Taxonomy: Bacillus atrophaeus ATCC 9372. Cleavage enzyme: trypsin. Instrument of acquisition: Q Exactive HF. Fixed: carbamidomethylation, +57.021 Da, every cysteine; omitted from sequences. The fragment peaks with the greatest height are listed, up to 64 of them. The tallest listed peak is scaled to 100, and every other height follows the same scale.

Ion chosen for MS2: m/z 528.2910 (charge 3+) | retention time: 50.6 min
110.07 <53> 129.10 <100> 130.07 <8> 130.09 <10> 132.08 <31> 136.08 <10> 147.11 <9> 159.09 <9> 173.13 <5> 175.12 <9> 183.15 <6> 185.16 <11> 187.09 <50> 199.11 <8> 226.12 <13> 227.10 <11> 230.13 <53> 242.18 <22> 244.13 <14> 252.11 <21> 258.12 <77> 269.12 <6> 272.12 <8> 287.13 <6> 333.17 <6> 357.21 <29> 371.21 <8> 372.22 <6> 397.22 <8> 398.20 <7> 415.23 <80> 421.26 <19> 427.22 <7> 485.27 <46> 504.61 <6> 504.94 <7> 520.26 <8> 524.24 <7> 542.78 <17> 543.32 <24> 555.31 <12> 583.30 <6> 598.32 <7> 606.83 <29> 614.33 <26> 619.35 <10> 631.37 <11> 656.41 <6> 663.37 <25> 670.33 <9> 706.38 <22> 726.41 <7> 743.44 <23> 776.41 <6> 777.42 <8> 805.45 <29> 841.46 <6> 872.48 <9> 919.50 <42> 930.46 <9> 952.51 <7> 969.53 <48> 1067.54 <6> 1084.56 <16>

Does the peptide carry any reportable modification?
Nope.

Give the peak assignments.
129.10 [y1-H2O] | 130.09 [y1-NH3] | 147.11 [y1] | 159.09 [immonium W] | 199.11 [int(PE-CO)] | 227.10 [int(PE)] | 230.13 [a2] | 242.18 [int(LK)] | 244.13 [y2-NH3] | 258.12 [b2] | 269.12 [int(PGN)] | 357.21 [int(LKD)] | 371.21 [b3] | 372.22 [y7 2+] | 397.22 [y4-H2O] | 398.20 [y4-NH3] | 415.23 [y4] | 427.22 [int(PESI)] | 485.27 [y9 2+] | 504.61 [y13 3+] | 542.78 [y10 2+] | 543.32 [y5] | 555.31 [int(PESIK)] | 598.32 [y11-NH3 2+] | 606.83 [y11 2+] | 614.33 [b5] | 656.41 [y6] | 663.37 [y12 2+] | 726.41 [y7-NH3] | 743.44 [y7] | 872.48 [y8] | 952.51 [y9-NH3] | 969.53 [y9] | 1067.54 [y10-NH3] | 1084.56 [y10]

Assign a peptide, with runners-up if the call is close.
AWLKDPESIKPGNK - 99%
Further peaks fit a co-eluting peptide: HNVSPFSIR, charge 2, m/z 528.78; its peaks: 175.12 [y1] | 252.11 [b2] | 619.35 [y5] | 706.38 [y6] | 805.45 [y7] | 919.50 [y8]